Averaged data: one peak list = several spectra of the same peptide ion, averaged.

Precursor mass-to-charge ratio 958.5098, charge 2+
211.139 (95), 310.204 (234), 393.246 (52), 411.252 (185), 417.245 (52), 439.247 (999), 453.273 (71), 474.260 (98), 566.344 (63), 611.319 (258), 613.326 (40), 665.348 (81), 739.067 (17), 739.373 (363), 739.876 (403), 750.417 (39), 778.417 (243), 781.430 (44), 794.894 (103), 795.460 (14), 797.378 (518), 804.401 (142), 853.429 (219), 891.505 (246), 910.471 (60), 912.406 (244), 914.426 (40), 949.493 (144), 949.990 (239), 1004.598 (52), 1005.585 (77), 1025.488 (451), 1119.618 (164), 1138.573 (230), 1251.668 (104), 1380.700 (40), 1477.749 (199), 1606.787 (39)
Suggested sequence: PIVEPEILLDGEHGIER (0.99)
Mods: none
Elemental formula: C85H138N22O28
Marked peaks:
- b4, 439.247
- y7, 797.378
- y9, 1025.488
- y13²⁺ M+1, 739.876
- y13²⁺, 739.373
- y5, 611.319
- b8, 891.505
- y8, 912.406
- b7, 778.417
- prec-NH3²⁺, 949.990
- b3, 310.204
- y10, 1138.573
- y15²⁺, 853.429
- y13, 1477.749
- a4, 411.252
- b10, 1119.618
- prec-H2O²⁺, 949.493
- y11, 1251.668
- y14-H2O²⁺, 794.894
- y4, 474.260
- b2, 211.139
- b6, 665.348
- internal PEILL, 566.344
- y3, 417.245
- b9, 1004.598
- y12, 1380.700
- y14, 1606.787

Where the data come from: Sample source (organism): Zea mays. MS/MS fragmentation: CID.